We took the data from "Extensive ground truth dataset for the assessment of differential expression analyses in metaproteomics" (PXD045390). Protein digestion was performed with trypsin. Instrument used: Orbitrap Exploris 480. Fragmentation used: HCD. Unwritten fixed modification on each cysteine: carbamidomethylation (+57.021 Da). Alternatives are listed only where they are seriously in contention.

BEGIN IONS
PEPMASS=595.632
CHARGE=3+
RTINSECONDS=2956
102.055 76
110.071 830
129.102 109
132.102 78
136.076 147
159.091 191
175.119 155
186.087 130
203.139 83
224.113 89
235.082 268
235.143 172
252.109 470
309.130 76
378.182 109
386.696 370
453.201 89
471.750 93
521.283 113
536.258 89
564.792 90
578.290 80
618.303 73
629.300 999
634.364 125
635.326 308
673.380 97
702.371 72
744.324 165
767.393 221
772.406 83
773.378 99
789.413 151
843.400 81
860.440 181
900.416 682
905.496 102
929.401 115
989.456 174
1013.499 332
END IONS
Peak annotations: {"175.119": "y1 +R", "629.300": "y5", "744.324": "y6 +D", "843.400": "y7 +V", "900.416": "y8 +G", "1013.499": "y9 +L", "767.393": "y15 2+", "252.109": "b2 +NH", "309.130": "b3 +G", "536.258": "b6 +VGA", "635.326": "b7 +V", "386.696": "b8 2+ +H", "471.750": "b10 2+ +LG", "521.283": "b11 2+ +V", "235.082": "b2-NH3", "618.303": "b7-NH3", "378.182": "b8-NH3 2+", "224.113": "a2", "102.055": "imm E", "110.071": "imm H"}
ID: NHGVGAVHLGVDPNNER [99%]
Modifications: none
Molecular formula: C74H117N27O25
Theoretical neutral mass: 1783.8714 Da
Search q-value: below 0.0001
Observed mass: 1783.874 Da
Order not shown by the fragments: N1-H2, V4-A6, P13-E16